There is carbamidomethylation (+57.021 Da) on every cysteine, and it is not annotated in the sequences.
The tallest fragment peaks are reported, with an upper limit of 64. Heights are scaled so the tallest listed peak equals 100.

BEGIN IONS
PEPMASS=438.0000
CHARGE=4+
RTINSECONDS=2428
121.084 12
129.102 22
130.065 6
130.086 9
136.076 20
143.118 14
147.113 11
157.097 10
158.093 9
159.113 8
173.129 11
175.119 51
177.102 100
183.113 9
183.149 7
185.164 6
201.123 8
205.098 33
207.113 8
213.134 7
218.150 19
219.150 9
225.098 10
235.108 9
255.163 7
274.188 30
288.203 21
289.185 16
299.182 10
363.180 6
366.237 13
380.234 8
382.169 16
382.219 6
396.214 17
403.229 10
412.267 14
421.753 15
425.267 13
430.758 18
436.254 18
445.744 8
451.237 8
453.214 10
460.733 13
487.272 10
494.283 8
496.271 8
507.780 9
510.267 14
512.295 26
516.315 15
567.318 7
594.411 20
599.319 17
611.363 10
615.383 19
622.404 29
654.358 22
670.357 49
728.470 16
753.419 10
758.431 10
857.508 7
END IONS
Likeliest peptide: AARLPLHTMFVSHLR
Estimated confidence: 99%
Modified residues: none | Mass error: +2.3 ppm | Share of listed intensity explained: 29% | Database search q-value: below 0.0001 | Order not shown by the fragments: A1-R3
Annotation: {"y1": 175.119, "y2": 288.203, "y3": 425.267, "y3++": 213.134, "y4": 512.295, "y5": 611.363, "y6": 758.431, "b3": 299.182, "b4": 412.267, "b5++": 255.163, "b6": 622.404, "b7++": 380.234, "b8++": 430.758, "y1-NH3": 158.093, "y4-H2O": 494.283, "b8-H2O++": 421.753, "b9-H2O++": 487.272, "a6": 594.411}

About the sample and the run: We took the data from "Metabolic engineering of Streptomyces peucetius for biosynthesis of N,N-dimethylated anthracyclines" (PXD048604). The material is from Streptomyces peucetius subsp. caesius. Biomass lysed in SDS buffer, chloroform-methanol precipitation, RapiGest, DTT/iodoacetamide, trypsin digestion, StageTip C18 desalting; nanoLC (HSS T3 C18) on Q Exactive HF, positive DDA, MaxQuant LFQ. Proteolysis: trypsin. Spectra from Q Exactive HF, fragmentation method HCD.